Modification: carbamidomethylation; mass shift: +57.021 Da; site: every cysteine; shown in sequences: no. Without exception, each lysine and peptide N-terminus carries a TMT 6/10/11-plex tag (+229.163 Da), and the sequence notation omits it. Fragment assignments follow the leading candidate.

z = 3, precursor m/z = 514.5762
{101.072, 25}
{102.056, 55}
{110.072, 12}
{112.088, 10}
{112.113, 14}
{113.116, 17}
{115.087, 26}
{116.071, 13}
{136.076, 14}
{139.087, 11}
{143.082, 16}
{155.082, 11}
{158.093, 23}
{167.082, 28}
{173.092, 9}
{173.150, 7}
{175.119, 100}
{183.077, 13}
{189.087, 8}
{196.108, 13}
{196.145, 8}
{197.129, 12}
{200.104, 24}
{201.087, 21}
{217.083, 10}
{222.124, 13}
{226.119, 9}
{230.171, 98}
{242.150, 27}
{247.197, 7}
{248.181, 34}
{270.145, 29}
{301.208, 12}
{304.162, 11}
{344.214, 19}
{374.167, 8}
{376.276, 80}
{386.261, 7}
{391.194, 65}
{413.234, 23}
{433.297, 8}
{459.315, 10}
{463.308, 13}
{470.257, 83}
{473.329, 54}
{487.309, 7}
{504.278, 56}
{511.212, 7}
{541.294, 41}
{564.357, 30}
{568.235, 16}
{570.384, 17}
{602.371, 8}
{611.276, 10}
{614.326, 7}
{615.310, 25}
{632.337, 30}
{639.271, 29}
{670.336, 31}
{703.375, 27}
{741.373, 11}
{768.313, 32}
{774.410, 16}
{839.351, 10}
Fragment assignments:
m/z 175.119: y1 +R
m/z 304.162: y2 +E
m/z 391.194: y3 +S
m/z 504.278: y4 +L
m/z 632.337: y5 +Q
m/z 703.375: y6 +A
m/z 774.410: y7 +A
m/z 344.214: b1 +N
m/z 511.212: b2 +S[+79.9663]
m/z 568.235: b3 +G
m/z 639.271: b4 +A
m/z 768.313: b5 +E
m/z 839.351: b6 +A
m/z 158.093: y1-17
m/z 374.167: y3-17
m/z 614.326: y5-18
m/z 615.310: y5-17
m/z 413.234: b2-98
m/z 470.257: b3-98
m/z 541.294: b4-98
m/z 670.336: b5-98
m/z 741.373: b6-98
m/z 611.276: a4
m/z 115.087: internal-AA-28
m/z 143.082: internal-AA
m/z 173.092: internal-AE-28
m/z 183.077: internal-AE-18
m/z 189.087: internal-SE-28
m/z 200.104: internal-AQ
m/z 201.087: internal-AE
m/z 217.083: internal-SE
m/z 242.150: internal-QL
m/z 101.072: imm Q
m/z 102.056: imm E
m/z 112.088: imm R-17
m/z 230.171: tag ion
Peptide candidates:
  NS[+79.9663]GAEAAQLSER [0.99]
Mods: phosphorylation on S2
Theoretical neutral mass: 1540.7086 Da
Explained intensity: 67%
Bonds covered: 11 of 11
Observed mass: 1540.707 Da

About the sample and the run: The biological material was derived from Homo sapiens. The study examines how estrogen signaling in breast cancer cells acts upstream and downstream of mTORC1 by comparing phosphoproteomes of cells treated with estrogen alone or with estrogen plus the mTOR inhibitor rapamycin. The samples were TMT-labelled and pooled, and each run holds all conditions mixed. Cells digested with trypsin, TMT-labelled, phosphopeptide-enriched and fractionated; LC-MS/MS on a Q Exactive. Recorded for this sample: strain: MCF-7; material: cells; mixed conditions: estrogen; estrogen plus rapamycin. For these measurements the instrument was Q Exactive.